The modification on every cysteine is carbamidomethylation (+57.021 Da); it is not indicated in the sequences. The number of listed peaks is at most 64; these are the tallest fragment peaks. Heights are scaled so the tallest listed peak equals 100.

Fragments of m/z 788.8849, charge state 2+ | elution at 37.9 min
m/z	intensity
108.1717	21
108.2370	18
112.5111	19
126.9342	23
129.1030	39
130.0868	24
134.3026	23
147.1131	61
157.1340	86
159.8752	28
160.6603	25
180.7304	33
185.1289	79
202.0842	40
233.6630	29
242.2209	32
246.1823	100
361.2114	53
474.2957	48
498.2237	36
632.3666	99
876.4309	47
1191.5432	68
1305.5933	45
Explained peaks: y1+ = 147.1131 | y2+ = 246.1823 | y3+ = 361.2114 | y4+ = 474.2957 | y6+ = 632.3666 | y8+ = 876.4309 | y11+ = 1191.5432 | y12+ = 1305.5933 | b2+ = 185.1289 | y1-H2O+ = 129.1030 | y1-NH3+ = 130.0868 | a2+ = 157.1340 | SN internal = 202.0842
Potential peptides:
1) LASNSNNDEGTLDVK (almost certain)
Modified residues: none
Molecular formula: C63H105N19O28
Explained intensity: 73%
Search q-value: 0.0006
Order not fixed by the main ion series: L1-A2, S5-N7, D8-E9, G10-T11

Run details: The proteins were cleaved with trypsin. Spectra were recorded on Orbitrap Fusion Lumos using HCD fragmentation.